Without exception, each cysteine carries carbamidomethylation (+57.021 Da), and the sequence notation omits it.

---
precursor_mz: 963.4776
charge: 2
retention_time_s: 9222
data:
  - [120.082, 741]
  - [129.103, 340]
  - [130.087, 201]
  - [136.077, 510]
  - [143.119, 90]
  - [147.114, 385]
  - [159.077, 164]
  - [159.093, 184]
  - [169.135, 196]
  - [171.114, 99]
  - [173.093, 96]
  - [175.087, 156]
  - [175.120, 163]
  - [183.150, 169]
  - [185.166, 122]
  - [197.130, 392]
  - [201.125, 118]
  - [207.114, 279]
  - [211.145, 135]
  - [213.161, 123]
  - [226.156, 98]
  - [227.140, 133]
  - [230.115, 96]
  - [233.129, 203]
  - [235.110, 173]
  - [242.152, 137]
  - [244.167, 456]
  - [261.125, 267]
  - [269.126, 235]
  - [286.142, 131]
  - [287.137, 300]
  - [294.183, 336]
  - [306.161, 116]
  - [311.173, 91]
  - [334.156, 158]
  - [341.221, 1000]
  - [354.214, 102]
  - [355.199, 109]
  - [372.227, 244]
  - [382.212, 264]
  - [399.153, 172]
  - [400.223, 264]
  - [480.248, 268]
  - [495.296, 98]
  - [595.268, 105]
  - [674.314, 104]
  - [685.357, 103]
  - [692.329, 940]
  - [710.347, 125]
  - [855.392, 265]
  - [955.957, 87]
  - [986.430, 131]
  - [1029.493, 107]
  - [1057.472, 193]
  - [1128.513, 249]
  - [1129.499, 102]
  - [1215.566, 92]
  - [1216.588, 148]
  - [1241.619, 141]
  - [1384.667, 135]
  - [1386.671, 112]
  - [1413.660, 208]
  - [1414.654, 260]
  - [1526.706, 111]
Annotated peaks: 120.082 immonium F | 129.103 y1-H2O | 130.087 y1-NH3 | 136.077 immonium Y | 143.119 internal GL-CO | 147.114 y1 | 159.077 b2 | 171.114 internal GL | 230.115 b3 | 233.129 internal YP-CO | 242.152 internal AGL | 261.125 internal YP | 269.126 b4-H2O | 286.142 internal LGD | 287.137 b4 | 294.183 y2 | 341.221 internal GLLG | 372.227 a5 | 382.212 b5-H2O | 399.153 internal PN[Deamidated]GE | 400.223 b5 | 480.248 y4 | 495.296 b6-H2O | 674.314 y6-H2O | 685.357 b8 | 692.329 y6 | 855.392 y7 | 986.430 y8 | 1057.472 y9 | 1128.513 y10
Possible peptides:
  SAAGLLGDIAAMYPN[Deamidated]GEFK (prob. 99%)
PTMs: deamidation on N15; Elemental formula: C86H132N20O28S; Calculated mass: 1924.9241 Da; Error: +8.6 ppm; Intensity explained: 62%; Bonds covered: 13 of 18; Protein match: Importin-95 (CAALFM_C102240WA, Q59VX7); Protein positions: 811-829; Precursor neutral mass: 1924.941 Da

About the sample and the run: The sample comes from Candida albicans. The sample: material: isolated mitochondria; extract: FASP trypsin digest. The digest was prepared with trypsin. For these measurements the instrument was LTQ Orbitrap Elite and fragmentation was done by HCD.